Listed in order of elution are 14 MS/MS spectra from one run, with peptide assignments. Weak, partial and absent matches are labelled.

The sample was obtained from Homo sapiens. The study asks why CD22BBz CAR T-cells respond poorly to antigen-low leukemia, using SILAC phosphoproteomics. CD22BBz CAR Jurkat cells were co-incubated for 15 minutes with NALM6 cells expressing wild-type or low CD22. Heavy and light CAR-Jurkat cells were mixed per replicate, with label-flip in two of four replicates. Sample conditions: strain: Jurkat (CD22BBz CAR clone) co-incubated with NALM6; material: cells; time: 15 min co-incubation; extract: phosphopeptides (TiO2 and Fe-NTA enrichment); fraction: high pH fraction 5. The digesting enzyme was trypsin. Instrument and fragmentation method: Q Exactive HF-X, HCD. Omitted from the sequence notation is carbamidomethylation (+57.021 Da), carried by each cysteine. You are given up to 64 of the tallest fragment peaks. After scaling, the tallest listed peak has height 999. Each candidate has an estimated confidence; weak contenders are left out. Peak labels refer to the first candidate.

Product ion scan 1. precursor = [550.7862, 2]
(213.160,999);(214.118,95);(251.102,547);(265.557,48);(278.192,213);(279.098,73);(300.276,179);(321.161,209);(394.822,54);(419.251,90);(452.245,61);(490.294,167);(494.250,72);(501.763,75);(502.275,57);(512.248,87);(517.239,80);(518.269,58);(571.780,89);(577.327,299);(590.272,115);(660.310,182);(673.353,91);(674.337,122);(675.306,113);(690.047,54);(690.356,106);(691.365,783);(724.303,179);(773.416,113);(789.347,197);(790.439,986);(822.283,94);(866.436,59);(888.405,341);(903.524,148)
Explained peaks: 213.160 (b2); 790.439 (y8-H3PO4); 691.365 (y7-H3PO4); 888.405 (y8); 577.327 (y6-H3PO4); 789.347 (y7); 490.294 (y5-H3PO4); 903.524 (y9-H3PO4); 675.306 (y6); 214.118 (int VN); 419.251 (y4-H3PO4); 517.239 (y4)
Putative peptide: VLVNSAS(ph)AQK(+4), probability 98%
Mods: phosphorylation on S7 and a SILAC label on K10 | Theoretical neutral mass: 1099.5576 Da | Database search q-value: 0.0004 | Order taken from the database: V1-L2, S5-A6, S7-K10

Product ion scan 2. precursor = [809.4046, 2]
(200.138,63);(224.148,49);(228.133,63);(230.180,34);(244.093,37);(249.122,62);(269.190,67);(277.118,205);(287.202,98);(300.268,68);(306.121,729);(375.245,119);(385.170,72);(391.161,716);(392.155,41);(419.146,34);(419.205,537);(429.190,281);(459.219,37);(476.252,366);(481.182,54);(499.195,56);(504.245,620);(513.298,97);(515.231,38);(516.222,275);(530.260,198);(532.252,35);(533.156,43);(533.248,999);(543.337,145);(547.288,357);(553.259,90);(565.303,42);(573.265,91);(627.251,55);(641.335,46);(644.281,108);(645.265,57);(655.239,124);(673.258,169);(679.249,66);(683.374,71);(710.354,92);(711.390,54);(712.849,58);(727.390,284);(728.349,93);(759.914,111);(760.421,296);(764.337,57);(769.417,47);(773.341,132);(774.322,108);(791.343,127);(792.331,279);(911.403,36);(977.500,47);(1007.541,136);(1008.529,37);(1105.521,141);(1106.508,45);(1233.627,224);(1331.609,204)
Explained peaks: 760.421 (precursor-H3PO4++); 1233.627 (y13-H3PO4); 1331.609 (y13); 543.337 (y5); 1105.521 (y11); 1007.541 (y11-H3PO4); 375.245 (y3); 287.202 (b3); 513.298 (b5); 553.259 (y11++); 683.374 (y14-H3PO4++); 269.190 (b3-H2O); 977.500 (b11-H3PO4); 911.403 (y9)
Putative peptide: GPK(+4)PEPPGSGS(ph)PAPPR(+6), probability 60%; alternatively GPK(+4)PEPPGS(ph)GSPAPPR(+6), probability 15%
Localization is not certain.

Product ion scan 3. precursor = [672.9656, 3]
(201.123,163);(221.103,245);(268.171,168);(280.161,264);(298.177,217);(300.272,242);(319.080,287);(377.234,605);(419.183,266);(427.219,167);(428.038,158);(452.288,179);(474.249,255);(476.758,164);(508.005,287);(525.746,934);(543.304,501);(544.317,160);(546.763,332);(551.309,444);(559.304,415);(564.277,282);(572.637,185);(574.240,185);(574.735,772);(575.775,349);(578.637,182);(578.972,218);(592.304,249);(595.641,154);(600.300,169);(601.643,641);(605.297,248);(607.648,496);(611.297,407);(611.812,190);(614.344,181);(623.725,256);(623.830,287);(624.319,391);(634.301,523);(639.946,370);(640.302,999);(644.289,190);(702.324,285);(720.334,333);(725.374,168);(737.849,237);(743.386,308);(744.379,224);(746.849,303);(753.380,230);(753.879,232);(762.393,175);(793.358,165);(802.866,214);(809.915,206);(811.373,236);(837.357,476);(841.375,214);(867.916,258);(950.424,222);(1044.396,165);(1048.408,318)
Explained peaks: 640.302 (precursor-H3PO4+++); 377.234 (y3); 543.304 (y5-H3PO4); 551.309 (y10-H3PO4++); 559.304 (int PEK(+4)EA); 720.334 (b7-H3PO4); 743.386 (y7-H3PO4); 746.849 (y13-H3PO4++); 564.277 (b5); 280.161 (b3-H2O); 867.916 (y15-H3PO4++); 811.373 (y14-H3PO4++); 298.177 (b3); 841.375 (y7); 644.289 (b11-H2O++); 614.344 (y6-H3PO4); 600.300 (y10++); 427.219 (b4); 1044.396 (b9)
Putative peptide: SPLEHSS(ph)PEK(+4)EAPS(ph)PEK(+4), probability 65%; alternatively SPLEHS(ph)SPEK(+4)EAPS(ph)PEK(+4), probability 30%
Localization is not certain.

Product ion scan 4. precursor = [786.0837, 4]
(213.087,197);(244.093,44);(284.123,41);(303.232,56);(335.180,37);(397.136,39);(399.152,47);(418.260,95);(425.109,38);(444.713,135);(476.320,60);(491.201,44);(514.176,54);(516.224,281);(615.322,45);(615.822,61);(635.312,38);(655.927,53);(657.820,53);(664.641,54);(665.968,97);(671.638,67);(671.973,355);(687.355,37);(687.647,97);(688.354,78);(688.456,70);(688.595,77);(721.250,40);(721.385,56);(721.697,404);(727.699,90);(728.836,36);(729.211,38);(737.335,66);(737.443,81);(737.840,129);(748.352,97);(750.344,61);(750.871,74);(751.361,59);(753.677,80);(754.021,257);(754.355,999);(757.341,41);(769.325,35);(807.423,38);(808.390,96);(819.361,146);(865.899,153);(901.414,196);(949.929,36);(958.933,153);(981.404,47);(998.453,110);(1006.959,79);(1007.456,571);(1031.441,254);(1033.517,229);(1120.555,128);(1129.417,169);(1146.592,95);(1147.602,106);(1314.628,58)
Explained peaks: 1007.456 (y18++); 671.973 (y18+++); 1033.517 (y8); 901.414 (y16++); 958.933 (y17++); 865.899 (y15++); 1120.555 (y9); 998.453 (y18-H2O++); 808.390 (y14++); 750.871 (y13++); 476.320 (y3); 1314.628 (y11); 303.232 (b3); 514.176 (int PDADD); 657.820 (y11++); 399.152 (int DPDA); 284.123 (int PDA); 807.423 (y6); 949.929 (y17-H2O++)
Putative peptide: K(+4)GLNGCDS(ph)PDPDADDSVGHSPESEDK(+4)YR(+6), probability 90%
Mods: a SILAC label on K1, phosphorylation on S8, a SILAC label on K26 and a heavy SILAC label on R28 | Theoretical neutral mass: 3140.3213 Da | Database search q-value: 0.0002 | Order taken from the database: K1-L3, N4-D10, S16-V17, G18-H19, P21-E22, S23-D25, K26-R28

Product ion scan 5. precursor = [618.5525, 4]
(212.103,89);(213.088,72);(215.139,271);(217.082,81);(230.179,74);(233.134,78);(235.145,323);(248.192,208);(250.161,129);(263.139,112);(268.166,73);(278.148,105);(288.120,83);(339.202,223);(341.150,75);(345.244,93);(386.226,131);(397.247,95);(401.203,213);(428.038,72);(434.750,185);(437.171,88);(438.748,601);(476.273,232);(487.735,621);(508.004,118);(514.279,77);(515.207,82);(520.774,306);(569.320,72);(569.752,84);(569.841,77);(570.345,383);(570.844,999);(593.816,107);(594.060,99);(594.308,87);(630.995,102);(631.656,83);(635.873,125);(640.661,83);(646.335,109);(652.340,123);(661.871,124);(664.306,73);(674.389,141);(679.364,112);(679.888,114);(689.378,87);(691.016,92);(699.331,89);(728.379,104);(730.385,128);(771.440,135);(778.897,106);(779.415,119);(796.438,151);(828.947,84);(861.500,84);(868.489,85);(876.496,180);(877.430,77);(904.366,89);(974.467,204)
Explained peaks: 215.139 (b2); 401.203 (b4); 248.192 (y2); 635.873 (y11-H3PO4++); 778.897 (y13++); 728.379 (y12++); 594.060 (precursor-H3PO4++++); 691.016 (y19+++); 699.331 (b8); 594.308 (precursor-H3PO4++++ isotope); 861.500 (y7); 230.179 (y2-H2O); 268.166 (b3-H2O)
Putative peptide: LTADPGGSSETSS(ph)QVLENHTK(+4)PK(+4), probability 65%; alternatively LTADPGGSSETSSQVLENHT(ph)K(+4)PK(+4), probability 5%
Localization is not certain.

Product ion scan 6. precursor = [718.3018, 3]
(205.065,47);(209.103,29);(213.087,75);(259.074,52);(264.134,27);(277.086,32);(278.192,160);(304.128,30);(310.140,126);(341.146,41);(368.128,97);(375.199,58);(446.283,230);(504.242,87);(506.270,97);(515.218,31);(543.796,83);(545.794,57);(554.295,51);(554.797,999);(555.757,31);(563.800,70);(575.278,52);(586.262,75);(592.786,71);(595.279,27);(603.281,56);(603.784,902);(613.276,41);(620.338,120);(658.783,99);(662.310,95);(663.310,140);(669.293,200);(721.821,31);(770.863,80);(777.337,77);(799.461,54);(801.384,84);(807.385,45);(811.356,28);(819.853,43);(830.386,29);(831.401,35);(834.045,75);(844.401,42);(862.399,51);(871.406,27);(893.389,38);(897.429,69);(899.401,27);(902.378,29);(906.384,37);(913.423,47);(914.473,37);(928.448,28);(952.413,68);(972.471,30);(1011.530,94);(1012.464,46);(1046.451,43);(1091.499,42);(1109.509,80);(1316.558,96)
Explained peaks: 669.293 (y17+++); 368.128 (b3); 770.863 (y14-H3PO4++); 952.413 (y9-H3PO4); 205.065 (b2); 819.853 (y14++); 844.401 (y15-H3PO4++); 893.389 (y15++); 304.128 (b3-CH4SO); 811.356 (y14-NH3++)
Putative peptide: M(ox)GYFPTEEK(+4)SETDENS(ph)GK(+4), probability 25%; alternatively M(ox)GYFPTEEK(+4)SET(ph)DENSGK(+4), probability 20%; alternatively M(ox)GYFPTEEK(+4)S(ph)ETDENSGK(+4), probability 15%
Localization is not certain.

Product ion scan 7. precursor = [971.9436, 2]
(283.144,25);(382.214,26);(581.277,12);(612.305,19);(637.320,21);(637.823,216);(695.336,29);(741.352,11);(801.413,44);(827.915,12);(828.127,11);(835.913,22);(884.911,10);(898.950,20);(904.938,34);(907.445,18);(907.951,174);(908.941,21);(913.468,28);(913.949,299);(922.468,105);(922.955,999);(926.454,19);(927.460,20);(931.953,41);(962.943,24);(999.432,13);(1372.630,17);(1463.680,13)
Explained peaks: 922.955 (precursor-H3PO4++); 637.823 (y11++); 801.413 (y14++); 695.336 (y12++); 382.214 (y4); 962.943 (precursor-H2O++); 612.305 (y6); 1372.630 (y12-NH3); 999.432 (y9); 581.277 (y10++); 741.352 (y7); 884.911 (y15++)
Putative peptide: SSS(ph)LVDIR(+6)EEETEGGSR(+6), probability 95%
Mods: phosphorylation on S3, a heavy SILAC label on R8 and a heavy SILAC label on R17 | Theoretical neutral mass: 1941.8720 Da | Order taken from the database: L4-V5, T12-E13, G14-R17

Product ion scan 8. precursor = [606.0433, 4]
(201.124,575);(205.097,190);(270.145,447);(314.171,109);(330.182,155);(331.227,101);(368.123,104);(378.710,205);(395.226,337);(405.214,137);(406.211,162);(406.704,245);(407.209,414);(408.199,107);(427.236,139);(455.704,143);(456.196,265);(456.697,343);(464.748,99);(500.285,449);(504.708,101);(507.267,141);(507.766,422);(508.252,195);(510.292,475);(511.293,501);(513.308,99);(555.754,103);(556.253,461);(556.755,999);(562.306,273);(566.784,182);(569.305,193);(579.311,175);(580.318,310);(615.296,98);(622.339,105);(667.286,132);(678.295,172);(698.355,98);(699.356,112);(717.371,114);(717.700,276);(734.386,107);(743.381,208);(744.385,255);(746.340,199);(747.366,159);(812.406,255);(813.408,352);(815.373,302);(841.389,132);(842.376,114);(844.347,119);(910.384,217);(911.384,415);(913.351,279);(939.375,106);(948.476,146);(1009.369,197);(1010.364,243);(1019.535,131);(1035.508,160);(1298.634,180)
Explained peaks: 395.226 (y3); 566.784 (y10++); 1298.634 (y12-H3PO4); 1035.508 (y9); 948.476 (y8); 734.386 (b7); 331.227 (y3-CH4SO); 464.748 (b9++)
Putative peptide: ATGNDLR(+6)PPPPS(ph)PSSDLTHPM(ox)K(+4), probability 90%
Mods: a heavy SILAC label on R7, phosphorylation on S12, oxidation on M21 and a SILAC label on K22 | Theoretical neutral mass: 2420.1441 Da | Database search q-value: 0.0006 | Order taken from the database: A1-R7, P10-S12, S15-H19, P20-K22

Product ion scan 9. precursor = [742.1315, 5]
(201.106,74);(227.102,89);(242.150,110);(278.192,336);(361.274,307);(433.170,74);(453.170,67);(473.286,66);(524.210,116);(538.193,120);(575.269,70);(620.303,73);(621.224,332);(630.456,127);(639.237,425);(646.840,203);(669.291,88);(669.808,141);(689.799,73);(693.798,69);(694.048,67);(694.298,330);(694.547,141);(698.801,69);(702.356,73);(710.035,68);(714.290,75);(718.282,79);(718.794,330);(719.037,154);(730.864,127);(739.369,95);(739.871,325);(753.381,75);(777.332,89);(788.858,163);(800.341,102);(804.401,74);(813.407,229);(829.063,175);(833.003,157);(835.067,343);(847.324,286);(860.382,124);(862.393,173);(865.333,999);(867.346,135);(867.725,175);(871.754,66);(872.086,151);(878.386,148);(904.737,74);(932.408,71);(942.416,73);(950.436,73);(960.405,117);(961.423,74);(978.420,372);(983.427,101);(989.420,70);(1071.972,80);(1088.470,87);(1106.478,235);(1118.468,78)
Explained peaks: 865.333 (b8); 639.237 (b6); 978.420 (b9); 621.224 (b6-H2O); 739.871 (y13-H3PO4++); 361.274 (y3); 847.324 (b8-H2O); 1106.478 (b10); 813.407 (y14-H3PO4++); 646.840 (y11-H3PO4++); 867.725 (y22+++); 862.393 (y14++); 788.858 (y13++); 630.456 (y5); 960.405 (b9-H2O); 524.210 (b5); 242.150 (int IQ); 983.427 (b18-H2O++); 227.102 (int PE); 1088.470 (b10-H2O); 718.282 (b7-H2O); 433.170 (b8++); 575.269 (y14+++); 453.170 (b4); 473.286 (y8++)
Putative peptide: EDAHADPEIQPMK(+4)EDDGTFGEYS(ph)DAEDHK(+4)PLK(+4), probability 90%
Mods: a SILAC label on K13, phosphorylation on S23, a SILAC label on K29 and a SILAC label on K32 | Theoretical neutral mass: 3705.6208 Da | Order taken from the database: E1-H4, P7-E8, P11-T18, G20-D24, A25-D27, H28-K29, P30-K32

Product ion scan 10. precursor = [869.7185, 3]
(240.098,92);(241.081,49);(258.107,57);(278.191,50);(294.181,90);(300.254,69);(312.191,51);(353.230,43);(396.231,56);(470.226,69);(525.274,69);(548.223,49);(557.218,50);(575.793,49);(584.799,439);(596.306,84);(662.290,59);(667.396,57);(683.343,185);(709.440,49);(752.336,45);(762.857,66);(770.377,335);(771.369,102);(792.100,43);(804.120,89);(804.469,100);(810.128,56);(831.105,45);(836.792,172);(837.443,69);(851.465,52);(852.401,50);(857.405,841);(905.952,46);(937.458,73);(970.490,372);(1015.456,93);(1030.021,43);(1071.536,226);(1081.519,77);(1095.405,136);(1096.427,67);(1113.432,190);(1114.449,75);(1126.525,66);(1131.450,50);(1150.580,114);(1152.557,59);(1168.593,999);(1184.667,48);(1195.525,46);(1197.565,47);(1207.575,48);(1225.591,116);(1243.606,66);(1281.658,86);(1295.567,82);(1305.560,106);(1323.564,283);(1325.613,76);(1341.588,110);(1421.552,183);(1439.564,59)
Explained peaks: 1168.593 (y11); 857.405 (y8); 584.799 (y11++); 970.490 (y9); 770.377 (y7); 1071.536 (y10); 683.343 (y6); 1421.552 (b12-H2O); 1150.580 (y11-H2O); 1341.588 (b12-H3PO4); 771.369 (y14-H2O++); 240.098 (b2-H2O); 294.181 (int LPT-H2O); 596.306 (y5); 525.274 (y4); 1126.525 (y21-H3PO4++); 1439.564 (b12); 258.107 (b2); 396.231 (y3); 312.191 (int LPT); 1131.450 (b10-H3PO4); 241.081 (b2-NH3); 575.793 (y11-H2O++)
Putative peptide: EQGTES(ph)R(+6)SST(ph)PLPTISSSAENTR(+6), probability 20%; alternatively EQGT(ph)ESR(+6)SST(ph)PLPTISSSAENTR(+6), probability 15%; alternatively EQGTESR(+6)SS(ph)T(ph)PLPTISSSAENTR(+6), probability 10%; alternatively EQGTES(ph)R(+6)SS(ph)TPLPTISSSAENTR(+6), probability 10%
Localization is not certain.

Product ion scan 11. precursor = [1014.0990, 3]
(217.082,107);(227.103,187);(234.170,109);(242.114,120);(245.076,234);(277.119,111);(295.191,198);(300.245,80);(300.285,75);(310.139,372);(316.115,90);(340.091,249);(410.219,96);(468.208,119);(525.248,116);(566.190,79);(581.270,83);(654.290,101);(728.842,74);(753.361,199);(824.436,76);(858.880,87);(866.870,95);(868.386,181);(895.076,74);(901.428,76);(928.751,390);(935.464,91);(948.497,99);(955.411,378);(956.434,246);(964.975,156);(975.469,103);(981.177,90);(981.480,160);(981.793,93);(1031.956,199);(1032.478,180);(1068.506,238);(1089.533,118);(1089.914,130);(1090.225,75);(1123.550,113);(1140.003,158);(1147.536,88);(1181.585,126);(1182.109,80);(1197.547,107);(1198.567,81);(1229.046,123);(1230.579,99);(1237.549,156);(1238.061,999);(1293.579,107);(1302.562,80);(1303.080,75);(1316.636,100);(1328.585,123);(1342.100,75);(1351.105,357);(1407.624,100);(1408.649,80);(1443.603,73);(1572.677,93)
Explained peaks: 1238.061 (y22++); 955.411 (y9); 1351.105 (y24++); 340.091 (b3); 1068.506 (y10); 245.076 (int ED); 1031.956 (y18++); 753.361 (y7); 295.191 (y3); 227.103 (int PE); 868.386 (y8); 1140.003 (y20++); 1229.046 (y22-H2O++); 1328.585 (y12); 242.114 (b3-H3PO4); 468.208 (b5-H3PO4); 525.248 (y5); 1197.547 (y11); 217.082 (int TD); 1293.579 (y23-H2O++); 654.290 (y6); 410.219 (y4); 1572.677 (y14); 1302.562 (y23++); 566.190 (b5); 1342.100 (y24-H2O++); 1443.603 (y13)
Putative peptide: S(ph)ATPEPVTDNR(+6)DVEDMELSDVEDDGSK(+4), probability 50%; alternatively SAT(ph)PEPVTDNR(+6)DVEDMELSDVEDDGSK(+4), probability 45%
Localization is not certain.

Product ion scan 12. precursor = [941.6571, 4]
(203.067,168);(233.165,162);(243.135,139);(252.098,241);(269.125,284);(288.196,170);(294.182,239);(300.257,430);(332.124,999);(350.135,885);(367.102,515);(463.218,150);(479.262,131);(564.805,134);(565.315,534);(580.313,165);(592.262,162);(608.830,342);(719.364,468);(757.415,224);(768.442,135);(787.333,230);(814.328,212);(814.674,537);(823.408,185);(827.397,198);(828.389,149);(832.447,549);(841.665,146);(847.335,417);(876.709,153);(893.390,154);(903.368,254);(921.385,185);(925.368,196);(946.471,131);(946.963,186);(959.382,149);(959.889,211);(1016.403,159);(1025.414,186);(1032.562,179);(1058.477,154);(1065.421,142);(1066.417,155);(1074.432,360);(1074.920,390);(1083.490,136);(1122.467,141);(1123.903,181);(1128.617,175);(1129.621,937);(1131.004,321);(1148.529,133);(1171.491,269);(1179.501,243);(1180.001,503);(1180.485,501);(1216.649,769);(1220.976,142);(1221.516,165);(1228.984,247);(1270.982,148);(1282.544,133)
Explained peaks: 332.124 (b3-H2O); 1129.621 (y10); 350.135 (b3); 1216.649 (y11); 832.447 (y7); 565.315 (y10++); 719.364 (y6); 608.830 (y11++); 757.415 (y14++); 1032.562 (y9); 288.196 (y2); 203.067 (b2); 592.262 (b5); 463.218 (b4); 946.471 (y17++)
Putative peptide: DSFIENSS(ph)SNCTSGSSK(+4)PNS(ph)PSISPSILSNTEHK(+4), probability 10%; alternatively DSFIENSSSNCTS(ph)GSSK(+4)PNS(ph)PSISPSILSNTEHK(+4), probability 10%; alternatively DSFIENS(ph)SSNCTSGSSK(+4)PNS(ph)PSISPSILSNTEHK(+4), probability 10%; alternatively DSFIENSSS(ph)NCTSGSSK(+4)PNS(ph)PSISPSILSNTEHK(+4), probability 10%
Localization is not certain.

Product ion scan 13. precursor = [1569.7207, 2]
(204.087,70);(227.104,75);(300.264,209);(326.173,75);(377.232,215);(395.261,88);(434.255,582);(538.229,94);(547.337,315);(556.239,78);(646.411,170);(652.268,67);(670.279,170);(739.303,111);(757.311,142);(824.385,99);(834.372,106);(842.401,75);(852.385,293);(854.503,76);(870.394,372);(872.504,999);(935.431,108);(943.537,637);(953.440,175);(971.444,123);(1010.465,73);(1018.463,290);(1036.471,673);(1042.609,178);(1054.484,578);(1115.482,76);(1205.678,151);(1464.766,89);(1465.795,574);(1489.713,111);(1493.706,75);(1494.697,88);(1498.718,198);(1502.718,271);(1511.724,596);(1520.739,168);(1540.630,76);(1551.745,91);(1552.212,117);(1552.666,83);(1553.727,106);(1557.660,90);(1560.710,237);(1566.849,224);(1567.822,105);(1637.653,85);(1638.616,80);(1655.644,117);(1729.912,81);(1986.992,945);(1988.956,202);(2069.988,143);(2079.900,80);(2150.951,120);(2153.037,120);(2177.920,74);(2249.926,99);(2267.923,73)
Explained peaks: 872.504 (y8); 1986.992 (y17); 943.537 (y9); 434.255 (y4); 1054.484 (b10-H3PO4); 1465.795 (y13); 870.394 (b8); 547.337 (y5); 852.385 (b8-H2O); 1560.710 (precursor-H2O++); 1566.849 (y14); 377.232 (y3); 1042.609 (y10); 953.440 (b9-H2O); 646.411 (y6); 670.279 (b6); 1520.739 (precursor-H3PO4++); 1205.678 (y11); 2069.988 (y18-H3PO4); 757.311 (b7); 971.444 (b9); 2150.951 (y18-NH3); 1655.644 (b14-H2O); 739.303 (b7-H2O); 2249.926 (b19-NH3); 538.229 (b5-H2O); 1729.912 (y15); 556.239 (b5); 854.503 (y8-H2O); 326.173 (int PEV); 227.104 (int PE); 842.401 (a8); 2177.920 (b18-H2O); 652.268 (b6-H2O)
Putative peptide: ETTSHNSLTT(ph)PCYTPYYVAPEVLGPEK(+4), probability 98%
Mods: phosphorylation on T10 and a SILAC label on K27 | Theoretical neutral mass: 3137.4243 Da | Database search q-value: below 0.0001 | Order taken from the database: E1-H5, P11-C12, P15-Y16, P20-E21, P25-K27

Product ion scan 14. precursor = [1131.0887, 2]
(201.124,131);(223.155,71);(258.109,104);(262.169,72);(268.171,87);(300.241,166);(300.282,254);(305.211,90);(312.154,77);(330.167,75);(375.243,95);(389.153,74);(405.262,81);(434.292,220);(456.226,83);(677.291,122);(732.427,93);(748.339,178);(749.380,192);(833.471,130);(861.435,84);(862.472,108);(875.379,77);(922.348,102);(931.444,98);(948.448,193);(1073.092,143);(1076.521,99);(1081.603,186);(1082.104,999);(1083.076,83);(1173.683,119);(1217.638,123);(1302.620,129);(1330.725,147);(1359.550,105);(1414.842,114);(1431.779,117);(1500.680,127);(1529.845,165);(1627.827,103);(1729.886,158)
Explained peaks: 1082.104 (precursor-H3PO4++); 434.292 (y4); 749.380 (b6); 1529.845 (y14-H3PO4); 1729.886 (b15-H3PO4); 1330.725 (b11); 833.471 (y8-H3PO4); 1217.638 (b10); 1173.683 (y11-H3PO4); 1431.779 (b12); 862.472 (b7); 258.109 (int EQ); 1627.827 (y14); 931.444 (y8); 732.427 (y7-H3PO4); 262.169 (b2)
Putative peptide: K(+4)EQMIDLQNLLTTQS(ph)PSVK(+4), probability 90%; alternatively K(+4)EQMIDLQNLLTT(ph)QSPSVK(+4), probability 10%
Localization is not certain.
Mods: a SILAC label on K1, phosphorylation on S15 and a SILAC label on K19 | Theoretical neutral mass: 2260.1626 Da | Order taken from the database: K1-E2, Q3-I5, Q8-L10, T13-S15, P16-K19